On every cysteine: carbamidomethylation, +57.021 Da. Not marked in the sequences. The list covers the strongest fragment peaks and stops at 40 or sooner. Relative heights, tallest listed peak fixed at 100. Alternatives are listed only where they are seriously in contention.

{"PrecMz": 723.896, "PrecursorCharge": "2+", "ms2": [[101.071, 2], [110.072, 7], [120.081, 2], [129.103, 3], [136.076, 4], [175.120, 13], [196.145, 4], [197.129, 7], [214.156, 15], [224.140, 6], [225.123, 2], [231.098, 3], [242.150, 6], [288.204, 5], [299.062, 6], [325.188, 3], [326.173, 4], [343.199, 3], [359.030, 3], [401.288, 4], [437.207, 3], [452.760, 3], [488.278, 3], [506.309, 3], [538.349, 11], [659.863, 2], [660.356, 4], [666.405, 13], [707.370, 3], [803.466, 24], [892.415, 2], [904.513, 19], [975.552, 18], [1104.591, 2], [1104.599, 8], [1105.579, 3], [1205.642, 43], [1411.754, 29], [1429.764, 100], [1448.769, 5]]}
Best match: QLTEATHQHLLR [almost certain]
Modifications: none
Chemical formula: C62H103N21O19
Share of listed intensity explained: 53%
Bond coverage: 11 of 11
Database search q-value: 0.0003
Organism: Enterobacter cloacae
Stretches of unproven order: none
Labelled peaks: 1205.642 (y10); 803.466 (y6); 904.513 (y7); 975.552 (y8); 214.156 (a2); 175.120 (y1); 666.405 (y5); 538.349 (y4); 110.072 (Imm-H); 224.140 (b2-H2O); 242.150 (b2); 288.204 (y2); 401.288 (y3); 326.173 (b3-NH3); 488.278 (y8++); 231.098 (int(TE)); 452.760 (y7++); 343.199 (b3); 325.188 (b3-H2O); 659.863 (y11++); 892.415 (b8-NH3); 225.123 (b2-NH3); 1104.591 (y9); 101.071 (a1)

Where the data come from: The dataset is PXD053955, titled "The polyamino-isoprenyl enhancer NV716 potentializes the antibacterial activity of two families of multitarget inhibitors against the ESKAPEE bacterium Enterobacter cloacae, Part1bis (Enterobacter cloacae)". Sample species: Enterobacter cloacae. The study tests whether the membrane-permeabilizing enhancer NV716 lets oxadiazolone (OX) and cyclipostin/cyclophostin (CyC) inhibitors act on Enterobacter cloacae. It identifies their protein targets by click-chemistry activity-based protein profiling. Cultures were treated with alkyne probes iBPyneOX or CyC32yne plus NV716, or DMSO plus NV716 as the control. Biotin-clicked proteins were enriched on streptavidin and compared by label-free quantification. Proteins were proteolysed with trypsin. MS/MS acquired on Q Exactive Plus. These are deconvoluted peaks, so an ion of higher charge, the precursor included, can appear at its 1+ m/z.